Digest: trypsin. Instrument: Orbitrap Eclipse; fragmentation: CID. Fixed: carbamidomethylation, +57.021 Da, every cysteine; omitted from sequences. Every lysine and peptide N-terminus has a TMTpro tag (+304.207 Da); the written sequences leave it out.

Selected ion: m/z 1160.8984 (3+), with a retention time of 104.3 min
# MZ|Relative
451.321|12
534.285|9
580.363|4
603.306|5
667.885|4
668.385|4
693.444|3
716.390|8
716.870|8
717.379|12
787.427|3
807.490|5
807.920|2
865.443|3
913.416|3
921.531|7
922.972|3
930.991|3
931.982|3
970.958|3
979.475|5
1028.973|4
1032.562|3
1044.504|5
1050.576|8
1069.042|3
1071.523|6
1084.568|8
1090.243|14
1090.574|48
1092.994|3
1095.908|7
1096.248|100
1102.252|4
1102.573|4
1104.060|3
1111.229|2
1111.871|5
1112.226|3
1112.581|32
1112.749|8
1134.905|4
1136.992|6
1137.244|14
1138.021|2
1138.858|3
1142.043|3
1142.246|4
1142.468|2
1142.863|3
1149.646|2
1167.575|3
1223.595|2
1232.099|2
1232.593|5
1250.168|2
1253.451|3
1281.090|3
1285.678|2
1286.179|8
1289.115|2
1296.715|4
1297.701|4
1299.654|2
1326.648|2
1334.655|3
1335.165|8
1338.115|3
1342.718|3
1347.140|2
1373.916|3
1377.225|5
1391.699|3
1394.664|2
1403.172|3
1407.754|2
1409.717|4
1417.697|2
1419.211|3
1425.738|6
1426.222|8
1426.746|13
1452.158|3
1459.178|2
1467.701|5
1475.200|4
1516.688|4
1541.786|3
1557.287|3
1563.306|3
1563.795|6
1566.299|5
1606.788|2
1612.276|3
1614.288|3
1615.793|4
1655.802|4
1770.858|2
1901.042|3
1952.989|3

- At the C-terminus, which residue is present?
  Lysine, i.e. K.

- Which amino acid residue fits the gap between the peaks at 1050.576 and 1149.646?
  That is a gap of 99.070, so it matches valine (V) (residue mass 99.068).

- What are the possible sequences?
  NDS[+79.9663]IAKDS[+79.9663]LNNDEFVENNLEK (prob. 99%)

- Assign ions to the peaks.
  y1 (451.321), y2 (580.363), y3 (693.444), y4 (807.490), y5 (921.531), y6 (1050.576), y7 (1149.646), y8 (1296.715), b2 (534.285), b7 2+ (716.870), b11 2+ (970.958), b13 2+ (1092.994), y6-H2O (1032.562), y9-H2O (1407.754), b3-H3PO4 (603.306), b4-H3PO4 (716.390), b5-H3PO4 (787.427), b7-H3PO4 2+ (667.885), b9-H3PO4 2+ (807.920), b12-H3PO4 2+ (979.475), b7-H3PO4 2+ isotope (668.385)

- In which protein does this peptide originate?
  Uncharacterized protein (PF3D7_0529400.1, A0A143ZXE1), residues 354 to 374; it is shared, with other genes numbering 1.

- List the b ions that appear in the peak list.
  b2, b7, b11 and b13.